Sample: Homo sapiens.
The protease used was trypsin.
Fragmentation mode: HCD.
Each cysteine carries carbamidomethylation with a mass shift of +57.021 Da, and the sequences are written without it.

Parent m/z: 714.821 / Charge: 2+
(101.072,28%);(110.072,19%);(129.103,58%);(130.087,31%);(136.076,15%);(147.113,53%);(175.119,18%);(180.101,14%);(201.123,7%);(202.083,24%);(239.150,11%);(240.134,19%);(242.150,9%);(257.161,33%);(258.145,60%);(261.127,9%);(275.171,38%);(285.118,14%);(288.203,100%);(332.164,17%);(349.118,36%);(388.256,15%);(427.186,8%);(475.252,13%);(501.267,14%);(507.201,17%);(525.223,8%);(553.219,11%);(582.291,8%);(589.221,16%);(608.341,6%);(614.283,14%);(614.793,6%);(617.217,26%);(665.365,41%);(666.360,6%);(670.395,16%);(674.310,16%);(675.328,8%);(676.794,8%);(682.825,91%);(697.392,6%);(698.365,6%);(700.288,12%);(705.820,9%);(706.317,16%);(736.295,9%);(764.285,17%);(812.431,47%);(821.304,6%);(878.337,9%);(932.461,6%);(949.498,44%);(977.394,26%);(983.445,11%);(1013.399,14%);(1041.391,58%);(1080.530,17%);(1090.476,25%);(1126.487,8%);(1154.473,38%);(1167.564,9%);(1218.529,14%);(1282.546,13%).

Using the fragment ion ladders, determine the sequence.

In neutral form, the 2+ precursor at m/z 714.821 has a mass of 1427.627 Da.

y ions in order from the C-terminus, measured from water plus a proton (19.018):
y1 147.113: +128.095 = K
y2 275.171: +128.058 = Q
y3 388.256: +113.085 = L/I
y5 608.341: +220.085 = a gap consistent with G + Y
y6 665.365: +57.024 = G
y7 812.431: +147.066 = F
y8 949.498: +137.067 = H
y9 1080.530: +131.032 = M
Subtract the last y ion from the whole peptide (MH+): 348.10 = residues left unassigned

The b ions, taken from the N-terminus, build up from a proton (1.007):
b2 202.083: +201.076 = a gap consistent with N + S
b3 349.118: +147.035 = M(+15.99)
b5 617.217: +268.099 = a gap consistent with H + M
b6 764.285: +147.068 = F
b7 821.304: +57.019 = G
b8 878.337: +57.033 = G
b9 1041.391: +163.054 = Y
b10 1154.473: +113.082 = L/I
b11 1282.546: +128.073 = Q
Gap between the last b ion and the whole peptide (MH+, less water): 128.08 = K

Sequence with mass gaps: [201.076]M(+15.99)MHFGGYLQK. Mass does not tell L from I, so L stands for either.

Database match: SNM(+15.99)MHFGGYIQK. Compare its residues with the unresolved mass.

SN weighs 201.075, for the gap of 201.076.
The whole peptide comes to 1427.633 Da, against 1427.627 measured.

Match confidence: 99%
What each peak is: 147.113 is y(1)+, 275.171 is y(2)+, 388.256 is y(3)+, 608.341 is y(5)+, 665.365 is y(6)+, 812.431 is y(7)+, 949.498 is y(8)+, 475.252 is y(8)++, 1080.530 is y(9)+, 614.283 is y(10)++, 202.083 is b(2)+, 349.118 is b(3)+, 617.217 is b(5)+, 764.285 is b(6)+, 821.304 is b(7)+, 878.337 is b(8)+, 1041.391 is b(9)+, 1154.473 is b(10)+, 1282.546 is b(11)+, 129.103 is y(1)-H2O+, 130.087 is y(1)-NH3+, 257.161 is y(2)-H2O+, 258.145 is y(2)-NH3+, 932.461 is y(8)-NH3+, 582.291 is y(10)-CH4SO++, 285.118 is b(3)-CH4SO+, 553.219 is b(5)-CH4SO+, 700.288 is b(6)-CH4SO+, 977.394 is b(9)-CH4SO+, 1090.476 is b(10)-CH4SO+, 1218.529 is b(11)-CH4SO+, 589.221 is a(5)+, 736.295 is a(6)+, 1013.399 is a(9)+, 1126.487 is a(10)+, 682.825 is precursor-CH4SO++, 705.820 is precursor-H2O++, 706.317 is precursor-NH3++, 242.150 is int. IQ, 101.072 is Q immonium, 110.072 is H immonium, 136.076 is Y immonium